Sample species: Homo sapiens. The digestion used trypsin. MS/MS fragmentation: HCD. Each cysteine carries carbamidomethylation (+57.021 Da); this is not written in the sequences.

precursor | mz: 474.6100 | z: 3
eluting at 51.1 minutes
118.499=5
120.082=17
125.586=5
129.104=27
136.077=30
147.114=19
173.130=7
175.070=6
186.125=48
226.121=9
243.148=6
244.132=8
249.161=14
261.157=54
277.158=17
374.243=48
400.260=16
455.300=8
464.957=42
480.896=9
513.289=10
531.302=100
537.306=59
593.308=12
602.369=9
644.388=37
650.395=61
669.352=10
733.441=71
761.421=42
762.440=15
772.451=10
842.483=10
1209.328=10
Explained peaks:
129.104 → y1-H2O
136.077 → imm Y
147.114 → y1
243.148 → y2-H2O
244.132 → y2-NH3
249.161 → int(LY-CO)
261.157 → y2
277.158 → int(LY)
374.243 → y3
400.260 → b4
513.289 → b5-H2O
531.302 → b5
537.306 → y4
644.388 → b6
650.395 → y5
761.421 → y6-NH3
772.451 → b7
Call: KSLAMLQLYINK
Confidence: 90%
Monoisotopic mass: 1420.8112 Da
Explained intensity: 66%
Backbone bonds with an ion: 8 of 11
Source protein: Glomulin (GLMN, Q92990)
Species: Homo sapiens
Neutral mass: 1420.808 Da